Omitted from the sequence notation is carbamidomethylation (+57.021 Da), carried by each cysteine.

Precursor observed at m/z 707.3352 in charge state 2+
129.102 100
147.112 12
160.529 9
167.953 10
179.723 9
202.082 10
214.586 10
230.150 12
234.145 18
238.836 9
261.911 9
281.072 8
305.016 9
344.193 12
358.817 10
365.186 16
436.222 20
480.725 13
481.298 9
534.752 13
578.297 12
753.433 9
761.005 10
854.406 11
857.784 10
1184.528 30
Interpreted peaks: 147.112 is y1+, 234.145 is y2+, 365.186 is y3+, 436.222 is y4+, 578.297 is y6+, 854.406 is y8+, 1184.528 is y11+, 230.150 is b2+, 344.193 is b3+, 129.102 is y1-H2O+, 480.725 is b9-H2O++
Top candidate: TKNSEEFAAAMSK - 0.99
Mods: none
Chemical formula: C59H96N16O22S
Error: -3.3 ppm
Intensity explained: 64%
Cleavages seen: 8 of 12
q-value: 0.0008

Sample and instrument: Protease: trypsin. The instrument in this experiment was Q Exactive.